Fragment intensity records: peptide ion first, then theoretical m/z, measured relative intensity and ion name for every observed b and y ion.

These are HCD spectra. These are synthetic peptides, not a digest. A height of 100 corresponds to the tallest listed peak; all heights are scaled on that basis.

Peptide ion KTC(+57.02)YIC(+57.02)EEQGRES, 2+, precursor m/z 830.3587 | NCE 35
230.150	17	b2
390.181	8	b3
391.194	6	y3
448.215	26	y4
553.244	13	b4
554.240	3	y9++
576.274	31	y5
666.328	15	b5
705.316	35	y6
713.316	8	b11++
826.359	4	b6
834.359	30	y7
994.389	100	y8
1084.444	3	b8
1107.474	61	y9
1270.537	34	y10
1430.568	21	y11
1531.615	15	y12

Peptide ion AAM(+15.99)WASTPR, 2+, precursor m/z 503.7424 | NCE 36
143.081	17	b2
175.119	10	y1
272.172	18	y2
290.117	23	b3
373.219	7	y3
432.705	1	y7++
460.251	47	y4
476.196	1	b4
531.289	87	y5
717.368	100	y6
864.403	4	y7

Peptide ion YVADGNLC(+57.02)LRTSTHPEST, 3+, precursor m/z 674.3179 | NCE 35
120.066	5	y1
207.098	9	y2
263.139	56	b2
336.140	9	y3
433.193	100	y4
570.252	6	y5
632.311	3	b11++
786.875	14	y14++
844.389	9	y15++
859.379	4	y8
879.907	22	y16++
929.442	6	y17++
1015.480	6	y9
1128.564	7	y10
1162.567	4	b10
1288.595	12	y11

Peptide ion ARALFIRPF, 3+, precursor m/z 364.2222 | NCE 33
166.086	6	y1
228.146	34	b2
263.139	41	y2
299.183	61	b3
412.267	78	b4
419.240	52	y3
532.324	100	y4
559.335	25	b5
679.393	34	y5

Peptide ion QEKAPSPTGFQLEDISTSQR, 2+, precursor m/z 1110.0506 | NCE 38
175.119	17	y1
258.108	23	b2
303.178	4	y2
386.203	9	b3
390.210	13	y3
457.241	45	b4
491.257	10	y4
578.289	40	y5
691.373	100	y6
789.892	17	y14++
806.400	37	y7
833.408	4	y15++
881.934	11	y16++
917.453	7	y17++
935.443	33	y8
1048.527	40	y9
1176.585	21	y10
1380.675	27	y12
1481.723	10	y13
1578.776	25	y14
1665.808	7	y15
1762.861	35	y16
1833.898	4	y17